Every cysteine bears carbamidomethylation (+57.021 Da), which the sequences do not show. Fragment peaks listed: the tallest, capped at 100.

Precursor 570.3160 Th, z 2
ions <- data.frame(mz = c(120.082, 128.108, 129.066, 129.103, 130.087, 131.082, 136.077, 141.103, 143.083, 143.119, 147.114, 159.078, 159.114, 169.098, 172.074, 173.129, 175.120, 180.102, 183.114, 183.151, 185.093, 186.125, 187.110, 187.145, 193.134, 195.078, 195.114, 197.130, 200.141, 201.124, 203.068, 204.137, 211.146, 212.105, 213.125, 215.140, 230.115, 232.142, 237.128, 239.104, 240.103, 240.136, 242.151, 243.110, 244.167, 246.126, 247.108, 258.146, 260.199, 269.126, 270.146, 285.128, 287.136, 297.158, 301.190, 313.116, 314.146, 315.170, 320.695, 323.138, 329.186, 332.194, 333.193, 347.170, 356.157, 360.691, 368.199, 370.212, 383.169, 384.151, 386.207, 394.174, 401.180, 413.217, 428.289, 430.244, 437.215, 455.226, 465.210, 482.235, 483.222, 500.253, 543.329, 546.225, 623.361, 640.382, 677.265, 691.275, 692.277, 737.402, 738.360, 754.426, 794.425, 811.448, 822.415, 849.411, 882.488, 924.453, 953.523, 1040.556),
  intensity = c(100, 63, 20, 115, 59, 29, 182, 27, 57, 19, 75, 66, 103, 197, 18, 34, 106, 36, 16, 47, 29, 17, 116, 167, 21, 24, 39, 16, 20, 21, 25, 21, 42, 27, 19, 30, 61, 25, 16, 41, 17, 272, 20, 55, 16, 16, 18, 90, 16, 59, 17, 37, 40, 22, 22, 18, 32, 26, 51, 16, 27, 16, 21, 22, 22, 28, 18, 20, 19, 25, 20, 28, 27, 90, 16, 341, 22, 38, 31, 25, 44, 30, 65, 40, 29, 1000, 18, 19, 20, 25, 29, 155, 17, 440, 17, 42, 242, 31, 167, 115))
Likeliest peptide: VSAAGNPLPSAR
Probability correct: 99%
Also possible: none
Modifications: none
Elemental formula: C48H82N16O16
Monoisotopic mass: 1138.6095 Da
Matched intensity: 69%
Protein match: Chorion peroxidase (Bm-pxt, A0A348B065)
Protein's organism: Bombyx mori
Observed mass: 1138.617 Da
Order not fixed by the main ion series: S10-A11
Ion assignments:
* 129.066 = internal AG
* 131.082 = internal SA-28
* 143.083 = internal AA
* 159.078 = internal SA
* 159.114 = a2
* 169.098 = b2-18
* 172.074 = internal GN
* 175.120 = y1
* 183.151 = internal PL-28
* 185.093 = internal PS
* 187.110 = b2
* 211.146 = internal PL
* 212.105 = internal NP
* 230.115 = internal SAA
* 240.136 = b3-18
* 243.110 = internal AGN
* 258.146 = b3
* 269.126 = internal GNP
* 287.136 = internal SAAG
* 301.190 = a4
* 314.146 = internal AAGN
* 320.695 = y6(2+)
* 329.186 = b4
* 333.193 = y3
* 368.199 = b5-18
* 386.207 = b5
* 413.217 = y4-17
* 430.244 = y4
* 482.235 = b6-18
* 483.222 = b6-17
* 500.253 = b6
* 543.329 = y5
* 623.361 = y6-17
* 640.382 = y6
* 737.402 = y7-17
* 754.426 = y7
* 794.425 = y8-17
* 811.448 = y8
* 882.488 = y9
* 953.523 = y10
* 1040.556 = y11

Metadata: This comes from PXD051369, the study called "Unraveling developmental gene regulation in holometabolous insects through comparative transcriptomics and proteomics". organism=Bombyx mori. Conditions of this sample: material: whole animal; time: egg, freshly laid (white); stage: egg. The proteins had been digested by trypsin. The instrument was Orbitrap Exploris 480, and the fragmentation method was HCD.